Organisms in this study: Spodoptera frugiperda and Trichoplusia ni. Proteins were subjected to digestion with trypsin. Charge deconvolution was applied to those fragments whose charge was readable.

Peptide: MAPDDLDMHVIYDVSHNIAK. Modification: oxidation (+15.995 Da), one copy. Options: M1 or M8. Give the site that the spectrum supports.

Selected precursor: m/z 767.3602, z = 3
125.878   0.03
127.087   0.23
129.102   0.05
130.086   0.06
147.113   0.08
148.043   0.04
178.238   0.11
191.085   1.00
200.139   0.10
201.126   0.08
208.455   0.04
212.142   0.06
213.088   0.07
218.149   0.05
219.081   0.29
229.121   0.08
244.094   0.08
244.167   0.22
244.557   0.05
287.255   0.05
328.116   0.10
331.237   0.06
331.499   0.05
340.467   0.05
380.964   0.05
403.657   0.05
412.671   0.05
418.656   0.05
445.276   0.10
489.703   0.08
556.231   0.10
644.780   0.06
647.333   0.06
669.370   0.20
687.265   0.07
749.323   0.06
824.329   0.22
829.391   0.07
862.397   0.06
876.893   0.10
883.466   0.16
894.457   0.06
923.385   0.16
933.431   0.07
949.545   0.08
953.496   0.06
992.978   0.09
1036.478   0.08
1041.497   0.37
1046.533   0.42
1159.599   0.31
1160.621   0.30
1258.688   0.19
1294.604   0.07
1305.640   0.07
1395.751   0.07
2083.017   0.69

M1 is the site: M(+15.99)APDDLDMHVIYDVSHNIAK. Compatible with b2 at 219.081, y17++ at 992.978 and y18++ at 1041.497: M1. Not compatible: M8.

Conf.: 99%
Labelled peaks: y1-H2O (129.102) | y1-NH3 (130.086) | y1 (147.113) | a2 (191.085) | y2-H2O (200.139) | y2-NH3 (201.126) | int(PD) (213.088) | y2 (218.149) | b2 (219.081) | int(DL) (229.121) | int(PDD) (328.116) | y3 (331.237) | y4 (445.276) | int(PDDLD) (556.231) | y6 (669.370) | int(PDDLDM) (687.265) | y8 (883.466) | y17++ (992.978) | y18++ (1041.497) | y9 (1046.533) | y10 (1159.599) | y11 (1258.688) | y12 (1395.751)